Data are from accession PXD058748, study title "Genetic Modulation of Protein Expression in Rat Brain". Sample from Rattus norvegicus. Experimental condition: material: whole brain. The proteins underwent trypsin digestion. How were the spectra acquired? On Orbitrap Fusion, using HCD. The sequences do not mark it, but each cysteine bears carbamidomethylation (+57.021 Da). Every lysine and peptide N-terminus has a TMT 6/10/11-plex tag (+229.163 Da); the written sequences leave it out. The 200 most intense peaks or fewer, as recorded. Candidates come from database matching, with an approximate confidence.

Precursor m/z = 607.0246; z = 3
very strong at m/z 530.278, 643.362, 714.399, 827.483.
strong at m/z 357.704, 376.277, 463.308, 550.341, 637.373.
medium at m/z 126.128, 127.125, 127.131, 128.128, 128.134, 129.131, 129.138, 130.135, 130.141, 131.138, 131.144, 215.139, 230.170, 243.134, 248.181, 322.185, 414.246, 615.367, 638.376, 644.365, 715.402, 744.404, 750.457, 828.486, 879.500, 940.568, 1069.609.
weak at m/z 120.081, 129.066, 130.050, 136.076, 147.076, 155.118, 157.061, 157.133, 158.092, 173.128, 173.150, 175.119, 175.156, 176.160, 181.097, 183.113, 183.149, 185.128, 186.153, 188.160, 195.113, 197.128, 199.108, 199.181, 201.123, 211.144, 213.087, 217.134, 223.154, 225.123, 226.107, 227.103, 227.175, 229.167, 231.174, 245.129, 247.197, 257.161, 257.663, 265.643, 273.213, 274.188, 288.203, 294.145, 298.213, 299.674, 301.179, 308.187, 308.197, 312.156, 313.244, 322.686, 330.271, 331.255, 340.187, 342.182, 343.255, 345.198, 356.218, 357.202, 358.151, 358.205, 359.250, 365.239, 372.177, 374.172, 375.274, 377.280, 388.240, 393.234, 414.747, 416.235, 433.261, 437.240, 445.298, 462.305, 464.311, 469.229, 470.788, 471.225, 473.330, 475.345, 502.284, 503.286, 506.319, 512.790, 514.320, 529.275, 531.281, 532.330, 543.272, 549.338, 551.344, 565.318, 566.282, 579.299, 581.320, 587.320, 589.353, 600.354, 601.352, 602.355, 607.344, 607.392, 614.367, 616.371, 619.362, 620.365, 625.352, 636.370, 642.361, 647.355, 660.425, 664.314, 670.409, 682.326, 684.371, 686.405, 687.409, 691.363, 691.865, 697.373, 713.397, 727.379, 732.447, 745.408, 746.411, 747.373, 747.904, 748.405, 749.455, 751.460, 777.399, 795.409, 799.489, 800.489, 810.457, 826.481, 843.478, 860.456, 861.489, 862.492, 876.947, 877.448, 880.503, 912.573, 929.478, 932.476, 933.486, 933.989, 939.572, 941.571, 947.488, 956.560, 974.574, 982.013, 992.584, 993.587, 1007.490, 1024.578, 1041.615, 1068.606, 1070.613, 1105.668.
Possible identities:
1) DANIALLELSSSK [very high]
Modifications: only the fixed ones
Elemental formula: C74[13C]8H141N17[15N]2O26
Theoretical neutral mass: 1818.0504 Da
Mass error: +0.8 ppm
Matched intensity: 82%
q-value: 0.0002
Protein: ELKS/Rab6-interacting/CAST family member 1 (Erc1, Q811U3)
Protein's organism: Rattus norvegicus
Neutral mass: 1818.052 Da
Peak assignments:
ion	m/z
b5	714.399
b6	827.483
b4	643.362
b3	530.278
y4	637.373
y3	550.341
y2	463.308
y1	376.277
tag ion	230.170
y5	750.457
b5 isotope	715.402
a4	615.367
b6 isotope	828.486
reporter ion	130.135
reporter ion	126.128
reporter ion	128.128
reporter ion	127.131
reporter ion	128.134
reporter ion	129.131
reporter ion	130.141
reporter ion	129.138
reporter ion	131.138
int(LE)	243.134
reporter ion	127.125
b7	940.568
y6	879.500
reporter ion	131.144
int(LE-CO)	215.139
b8	1069.609
b4 isotope	644.365
y4 isotope	638.376
int(LL-CO)	199.181
b3 isotope	531.281
a6	799.489
b2	416.235
prec-NH3 3+	601.352
a5	686.405
y4-H2O	619.362
b1	345.198
int(LL)	227.175
y6-H2O	861.489
y3 isotope	551.344
a3	502.284
y3-H2O	532.330
y7	992.584
y5 isotope	751.460
int(LE-H2O)	225.123
y2 isotope	464.311
y5-H2O	732.447
b7 isotope	941.571
b8 isotope	1070.613
y1 isotope	377.280
y2-H2O	445.298
y6 isotope	880.503
int(LLE)	356.218
a4 isotope	616.371
b5-NH3	697.373
int(LS)	201.123
a2	388.240
a7	912.573
b6-NH3	810.457
int(IA-CO)	157.133
int(LS-CO)	173.128
a6 isotope	800.489
tag ion isotope	231.174
y6-H2O isotope	862.492
a8	1041.615
a5 isotope	687.409
y4-H2O isotope	620.365
y8	1105.668
y1-NH3	359.250
y7 isotope	993.587
int(IA)	185.128
int(LS-H2O)	183.113
b4-H2O	625.352
y2-H2O 2+	223.154
y7-H2O	974.574
int(IAL)	298.213
a3 isotope	503.286